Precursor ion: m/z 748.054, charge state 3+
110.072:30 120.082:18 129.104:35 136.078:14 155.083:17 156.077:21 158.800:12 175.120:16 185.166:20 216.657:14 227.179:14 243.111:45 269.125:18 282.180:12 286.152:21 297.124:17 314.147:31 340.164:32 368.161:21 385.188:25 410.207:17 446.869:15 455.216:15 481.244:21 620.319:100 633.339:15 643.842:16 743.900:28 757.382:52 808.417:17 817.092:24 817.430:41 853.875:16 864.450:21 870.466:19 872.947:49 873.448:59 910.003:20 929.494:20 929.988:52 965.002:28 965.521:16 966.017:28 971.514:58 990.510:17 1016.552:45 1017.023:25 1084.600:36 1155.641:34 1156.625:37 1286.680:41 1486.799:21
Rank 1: AGNAALEETVMALTLHPGQYR, 99%
Modified residues: none
Elemental formula: C97H156N28O31S
Share of listed intensity explained: 58%
Backbone bonds with an ion: 14 of 20
Precursor neutral mass: 2241.140 Da
Stretches of unproven order: A1-N3, T9-V10, P17-Y20
Peak annotations:
110.072 30 H immonium
120.082 18 none
129.104 35 none
136.078 14 Y immonium
155.083 17 int(PG)
156.077 21 none
158.800 12 none
175.120 16 y1
185.166 20 none
216.657 14 none
227.179 14 none
243.111 45 b3
269.125 18 none
282.180 12 none
286.152 21 a4
297.124 17 b4-NH3
314.147 31 b4
340.164 32 none
368.161 21 b5-NH3
385.188 25 b5
410.207 17 none
446.869 15 none
455.216 15 none
481.244 21 b6-NH3
620.319 100 y5
633.339 15 none
643.842 16 y11 2+
743.900 28 y13 2+
757.382 52 y6
808.417 17 y14 2+
817.092 24 none
817.430 41 none
853.875 16 none
864.450 21 none
870.466 19 y7
872.947 49 y15 2+
873.448 59 y15 2+ M+1
910.003 20 none
929.494 20 y16 2+
929.988 52 none
965.002 28 y17 2+
965.521 16 none
966.017 28 none
971.514 58 y8
990.510 17 none
1016.552 45 none
1017.023 25 none
1084.600 36 y9
1155.641 34 y10
1156.625 37 none
1286.680 41 y11
1486.799 21 y13

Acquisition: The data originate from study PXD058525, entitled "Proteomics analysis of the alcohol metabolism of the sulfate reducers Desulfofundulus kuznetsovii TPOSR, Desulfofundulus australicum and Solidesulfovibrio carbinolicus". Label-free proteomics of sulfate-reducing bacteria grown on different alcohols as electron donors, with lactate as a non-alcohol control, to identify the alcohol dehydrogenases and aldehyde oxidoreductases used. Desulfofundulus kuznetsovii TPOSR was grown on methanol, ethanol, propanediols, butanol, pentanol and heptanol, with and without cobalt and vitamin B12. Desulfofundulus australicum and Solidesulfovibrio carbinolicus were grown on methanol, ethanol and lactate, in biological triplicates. Recorded for this sample: material: cells; genotype: wild type; treatment: electron donor: ethanol; dose: 20 mM; medium: sulfate basal medium with cobalt and vitamin B12; time: mid-exponential phase. The protease here was trypsin. Spectra were acquired by HCD fragmentation; the instrument was Orbitrap Exploris 480.